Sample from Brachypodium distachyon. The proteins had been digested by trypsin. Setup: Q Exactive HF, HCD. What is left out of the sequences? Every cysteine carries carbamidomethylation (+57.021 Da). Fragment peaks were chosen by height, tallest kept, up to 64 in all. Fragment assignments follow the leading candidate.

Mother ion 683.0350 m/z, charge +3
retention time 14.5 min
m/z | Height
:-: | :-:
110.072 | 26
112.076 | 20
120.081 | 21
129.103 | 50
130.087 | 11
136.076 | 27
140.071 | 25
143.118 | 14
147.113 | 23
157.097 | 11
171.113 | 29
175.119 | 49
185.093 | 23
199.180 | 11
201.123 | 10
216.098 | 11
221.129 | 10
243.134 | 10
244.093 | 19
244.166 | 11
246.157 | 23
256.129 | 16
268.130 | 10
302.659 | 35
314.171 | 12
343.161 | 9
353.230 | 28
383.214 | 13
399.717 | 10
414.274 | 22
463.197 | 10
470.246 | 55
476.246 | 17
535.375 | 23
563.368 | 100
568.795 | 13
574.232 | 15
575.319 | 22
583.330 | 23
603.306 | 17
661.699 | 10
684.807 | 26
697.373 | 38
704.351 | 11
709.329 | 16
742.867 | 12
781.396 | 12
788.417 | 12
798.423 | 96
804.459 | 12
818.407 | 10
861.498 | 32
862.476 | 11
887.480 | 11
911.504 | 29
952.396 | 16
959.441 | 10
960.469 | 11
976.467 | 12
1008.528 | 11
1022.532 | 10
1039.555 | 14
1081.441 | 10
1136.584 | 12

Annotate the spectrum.
175.119,y(1)
246.157,y(2)
383.214,y(3)
470.246,y(4)
583.330,y(5)
697.373,y(6)
798.423,y(7)
399.717,y(7)++
911.504,y(8)
1039.555,y(9)
742.867,y(14)++
353.230,b(3)
563.368,b(5)
804.459,b(8)
861.498,b(9)
1008.528,b(10)
1136.584,b(11)
568.795,b(11)++
781.396,y(7)-NH3
1022.532,y(9)-NH3
535.375,a(5)
661.699,precursor-CH4SO+++
201.123,internal IS
216.098,internal TN
574.232,internal PGSGM[+15.9949]Q
110.072,imm. H

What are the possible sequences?
RPVPIPGSGM[+15.9949]QLTNISHAR
Probability correct: 99%

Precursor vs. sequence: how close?
The theoretical m/z is 683.0337, which gives an error of +1.9 ppm.